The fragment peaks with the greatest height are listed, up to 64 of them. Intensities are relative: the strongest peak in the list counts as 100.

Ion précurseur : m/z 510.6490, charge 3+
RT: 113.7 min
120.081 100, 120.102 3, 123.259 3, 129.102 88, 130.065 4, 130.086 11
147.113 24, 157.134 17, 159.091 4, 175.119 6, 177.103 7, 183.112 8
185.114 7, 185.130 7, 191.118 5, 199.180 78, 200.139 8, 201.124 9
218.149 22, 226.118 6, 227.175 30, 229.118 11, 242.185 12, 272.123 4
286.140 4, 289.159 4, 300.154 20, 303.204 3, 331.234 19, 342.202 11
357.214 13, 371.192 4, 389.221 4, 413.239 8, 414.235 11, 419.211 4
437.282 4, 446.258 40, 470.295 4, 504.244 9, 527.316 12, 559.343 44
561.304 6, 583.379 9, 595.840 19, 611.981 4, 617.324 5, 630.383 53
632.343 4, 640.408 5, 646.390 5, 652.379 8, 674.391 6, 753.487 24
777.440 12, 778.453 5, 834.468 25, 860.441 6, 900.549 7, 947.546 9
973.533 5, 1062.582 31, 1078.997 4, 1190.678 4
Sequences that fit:
* LLLKDLGFALDLAK, probability 0.99
Chemical formula: C73H124N16O19
Calculated monoisotopic mass: 1528.9229 Da
Share of listed intensity explained: 81%
Source protein: 3-hydroxyisobutyrate dehydrogenase (BATR1942_02815, A0ABM5LUM6)
Species: Bacillus atrophaeus
Neutral mass: 1528.925 Da
Assigned peaks: y1 147.113, y2 218.149, y3 331.234, y4 446.258, y5 559.343, y6 630.383, y7 777.440, y8 834.468, y9 947.546, y10 1062.582, y11 1190.678, y11++ 595.840, y12++ 652.379, b2 227.175, b5 583.379, b7 753.487, b8 900.549, y1-H2O 129.102, y1-NH3 130.086, y2-H2O 200.139, y2-NH3 201.124, a2 199.180, internal-DL 229.118, internal-LK 242.185, internal-DLG 286.140, internal-ALD 300.154, internal-LDL 342.202, internal-LKD 357.214, internal-ALDL 413.239, internal-KDLG 414.235, internal-LLKD 470.295, imm F 120.081

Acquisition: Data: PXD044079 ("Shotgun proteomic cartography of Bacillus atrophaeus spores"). Sampled organism(s): Bacillus atrophaeus ATCC 9372. Experimental condition: strain: ATCC 9372; material: spores; extract: SDS-PAGE single band, trypsin digest. Peptides were generated by digestion with trypsin. Data acquired on Q Exactive HF.